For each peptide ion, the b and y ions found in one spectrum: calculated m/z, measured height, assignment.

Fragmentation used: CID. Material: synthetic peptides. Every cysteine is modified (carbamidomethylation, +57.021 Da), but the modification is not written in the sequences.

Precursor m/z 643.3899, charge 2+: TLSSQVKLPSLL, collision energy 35
857.51 = 100 <b_8>
577.84 = 76 <b_11 2+>
429.27 = 75 <y_4>
670.45 = 57 <y_6>
1071.64 = 43 <y_10>
769.52 = 42 <y_7>
616.33 = 30 <b_6>
536.32 = 21 <y_10 2+>
542.35 = 18 <y_5>
1041.59 = 14 <b_10>
984.61 = 13 <y_9>
517.26 = 10 <b_5>
744.43 = 10 <b_7>
897.58 = 10 <y_8>
521.30 = 9 <b_10 2+>
215.14 = 8 <b_2>
245.19 = 5 <y_2>
1154.68 = 5 <b_11>
449.29 = 4 <y_8 2+>
302.17 = 3 <b_3>
477.78 = 2 <b_9 2+>
592.87 = 2 <y_11 2+>
954.56 = 2 <b_9>
332.22 = 1 <y_3>
389.20 = 1 <b_4>

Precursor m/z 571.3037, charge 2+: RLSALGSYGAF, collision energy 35
488.76 = 100 <b_10 2+>
976.52 = 76 <b_10>
453.25 = 49 <b_9 2+>
848.46 = 34 <b_8>
541.35 = 31 <b_5>
905.48 = 31 <b_9>
685.40 = 25 <b_7>
457.21 = 19 <y_4>
601.26 = 15 <y_6>
166.09 = 11 <y_1>
428.26 = 8 <b_4>
544.24 = 8 <y_5>
237.12 = 7 <y_2>
294.14 = 7 <y_3>
714.35 = 7 <y_7>
598.37 = 6 <b_6>
424.73 = 4 <b_8 2+>
270.19 = 3 <b_2>
357.22 = 3 <b_3>
785.38 = 2 <y_8>
872.41 = 2 <y_9>
343.20 = 1 <b_7 2+>

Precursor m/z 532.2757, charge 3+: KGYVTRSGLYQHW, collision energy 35
733.86 = 100 <y_12 2+>
695.86 = 87 <b_12 2+>
627.34 = 39 <b_11 2+>
705.40 = 24 <b_6>
470.21 = 13 <y_3>
342.16 = 12 <y_2>
1125.61 = 12 <b_10>
623.82 = 11 <y_10 2+>
563.31 = 7 <b_10 2+>
574.29 = 7 <y_9 2+>
205.10 = 5 <y_1>
633.28 = 4 <y_4>
481.77 = 3 <b_9 2+>
890.42 = 2 <y_7>
1253.66 = 2 <b_11>
549.30 = 1 <b_5>
803.38 = 1 <y_6>

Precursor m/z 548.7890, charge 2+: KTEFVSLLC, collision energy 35
605.33 = 100 <b_5>
918.53 = 95 <b_8>
492.25 = 79 <y_4>
805.45 = 40 <b_7>
179.05 = 33 <y_1>
292.13 = 33 <y_2>
692.36 = 10 <b_6>
506.26 = 9 <b_4>
591.32 = 8 <y_5>
405.22 = 7 <y_3>
738.39 = 6 <y_6>
359.19 = 3 <b_3>
459.77 = 3 <b_8 2+>
867.43 = 2 <y_7>

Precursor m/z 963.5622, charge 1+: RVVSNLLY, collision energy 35
782.49 = 100 <b_7>
669.40 = 42 <b_6>
556.32 = 22 <b_5>
442.28 = 10 <b_4>
355.25 = 4 <b_3>
522.29 = 4 <y_4>
609.32 = 2 <y_5>